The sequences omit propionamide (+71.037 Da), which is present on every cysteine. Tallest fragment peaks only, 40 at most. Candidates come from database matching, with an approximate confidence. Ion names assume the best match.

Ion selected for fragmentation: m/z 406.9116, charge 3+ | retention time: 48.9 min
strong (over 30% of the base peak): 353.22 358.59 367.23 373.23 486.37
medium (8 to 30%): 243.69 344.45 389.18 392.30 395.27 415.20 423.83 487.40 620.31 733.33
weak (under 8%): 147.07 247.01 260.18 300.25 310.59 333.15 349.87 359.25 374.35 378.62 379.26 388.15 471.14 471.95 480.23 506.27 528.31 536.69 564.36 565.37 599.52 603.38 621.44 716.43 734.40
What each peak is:
y1+ +K: 147.07
y2+ +I: 260.18
y3+ +I: 373.23
y4+ +L: 486.37
y4++: 243.69
y5+ +I: 599.52
y5++: 300.25
b4+: 506.27
b5+ +N: 620.31
b5++: 310.59
b6+ +I: 733.33
b6++: 367.23
b7++ +L: 423.83
b8++ +I: 480.23
b9++ +I: 536.69
y3+ iso1: 374.35
y4+ iso1: 487.40
b5+ iso1: 621.44
b6+ iso1: 734.40
Proposed sequence: SRFDNILIIK (secure, 99%)
Monoisotopic mass: 1217.7132 Da | Share of listed intensity explained: 61% | Cleavages seen: 6 of 9 | Measured neutral mass: 1217.713 Da

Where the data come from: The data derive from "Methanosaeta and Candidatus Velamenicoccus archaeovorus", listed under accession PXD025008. The enzyme used for digestion was trypsin. Instrument: LTQ Orbitrap Velos, CID. Fragment tolerance: 0.5 m/z.